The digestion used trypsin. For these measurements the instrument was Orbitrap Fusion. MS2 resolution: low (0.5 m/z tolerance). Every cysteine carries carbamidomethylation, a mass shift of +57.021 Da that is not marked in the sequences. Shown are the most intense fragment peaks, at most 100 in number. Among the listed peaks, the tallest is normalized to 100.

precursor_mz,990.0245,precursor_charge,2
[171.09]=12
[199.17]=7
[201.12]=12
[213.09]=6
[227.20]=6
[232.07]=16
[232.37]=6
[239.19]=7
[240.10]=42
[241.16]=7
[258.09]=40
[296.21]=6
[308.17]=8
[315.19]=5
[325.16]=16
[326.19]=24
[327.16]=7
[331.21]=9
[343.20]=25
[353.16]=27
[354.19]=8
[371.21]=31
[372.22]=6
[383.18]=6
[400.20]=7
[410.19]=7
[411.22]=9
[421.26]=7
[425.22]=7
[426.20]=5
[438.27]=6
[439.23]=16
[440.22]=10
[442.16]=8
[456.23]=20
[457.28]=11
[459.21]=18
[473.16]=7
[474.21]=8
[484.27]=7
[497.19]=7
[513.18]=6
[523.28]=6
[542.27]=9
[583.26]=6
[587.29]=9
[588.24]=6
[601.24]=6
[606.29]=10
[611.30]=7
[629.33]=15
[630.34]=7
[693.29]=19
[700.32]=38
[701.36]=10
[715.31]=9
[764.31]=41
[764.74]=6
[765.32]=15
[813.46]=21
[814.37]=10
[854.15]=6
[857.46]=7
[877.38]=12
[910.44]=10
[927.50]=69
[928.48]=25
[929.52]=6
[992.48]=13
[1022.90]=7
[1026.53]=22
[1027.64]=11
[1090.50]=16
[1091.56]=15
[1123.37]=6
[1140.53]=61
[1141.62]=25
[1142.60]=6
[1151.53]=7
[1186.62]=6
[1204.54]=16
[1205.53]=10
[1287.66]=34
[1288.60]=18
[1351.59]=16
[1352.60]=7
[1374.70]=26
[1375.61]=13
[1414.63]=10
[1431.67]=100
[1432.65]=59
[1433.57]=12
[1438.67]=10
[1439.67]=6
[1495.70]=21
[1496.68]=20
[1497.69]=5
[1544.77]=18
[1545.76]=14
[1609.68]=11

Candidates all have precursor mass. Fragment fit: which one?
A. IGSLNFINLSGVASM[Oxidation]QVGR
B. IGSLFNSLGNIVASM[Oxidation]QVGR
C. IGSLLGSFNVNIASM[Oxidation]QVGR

Option: C; peptide: IGSLLGSFNVNIASM[Oxidation]QVGR. b and y ions matched: 9 for A, 10 for B and 16 for C.

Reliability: 99%
Peak assignments: 232.07 is y2 +GR, 331.21 is y3 +V, 459.21 is y4 +Q, 606.29 is y5 +M[Oxidation], 693.29 is y6 +S, 764.31 is y7 +A, 877.38 is y8 +I, 1090.50 is y10 +VN, 1204.54 is y11 +N, 1351.59 is y12 +F, 1438.67 is y13 +S, 1495.70 is y14 +G, 171.09 is b2 +IG, 258.09 is b3 +S, 371.21 is b4 +L, 484.27 is b5 +L, 442.16 is y4-NH3, 1186.62 is y11-H2O, 240.10 is b3-H2O, 353.16 is b4-H2O, 523.28 is b6-H2O, 611.30 is b7-NH3, 343.20 is a4, 456.23 is a5, 372.22 is b4 13C, 1205.53 is y11 13C, 1352.60 is y12 13C, 1439.67 is y13 13C, 1496.68 is y14 13C